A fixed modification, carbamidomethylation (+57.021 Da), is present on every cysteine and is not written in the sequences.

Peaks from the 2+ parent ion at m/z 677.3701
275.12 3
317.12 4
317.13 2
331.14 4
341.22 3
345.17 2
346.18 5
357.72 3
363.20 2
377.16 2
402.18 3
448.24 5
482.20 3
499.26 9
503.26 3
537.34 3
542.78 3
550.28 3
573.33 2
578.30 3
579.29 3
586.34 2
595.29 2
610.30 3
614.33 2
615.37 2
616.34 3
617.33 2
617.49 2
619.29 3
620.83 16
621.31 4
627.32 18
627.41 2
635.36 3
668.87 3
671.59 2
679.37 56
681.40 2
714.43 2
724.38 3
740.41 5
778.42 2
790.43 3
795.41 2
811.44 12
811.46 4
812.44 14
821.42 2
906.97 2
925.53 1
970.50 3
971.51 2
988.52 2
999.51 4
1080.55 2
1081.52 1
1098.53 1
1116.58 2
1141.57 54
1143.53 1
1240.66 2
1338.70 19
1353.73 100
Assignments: y3-NH3 = 345.17, internal-GCIA = 402.18, y4 = 499.26, y9++ = 542.78, a6 = 586.34, y5-NH3 = 610.30, b6 = 614.33, y11++ = 620.83, y5 = 627.32, prec-NH3++ = 668.87, y6 = 740.41, y7 = 811.44, y10 = 1141.57, y11 = 1240.66, prec = 1353.73
Rank 1: IVGCIAIQHQSK (very high)
PTMs: only the fixed ones
Molecular formula: C58H100N18O17S
Cleavages seen: 7 of 11
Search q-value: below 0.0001
Protein's organism: Flavobacterium johnsoniae
Measured neutral mass: 1352.726 Da

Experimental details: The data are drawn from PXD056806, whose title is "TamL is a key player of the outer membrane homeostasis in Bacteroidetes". Sample origin: Flavobacterium johnsoniae. Recorded for this sample: medium: CYE medium. The digest was prepared with trypsin. The spectra were recorded on timsTOF Pro.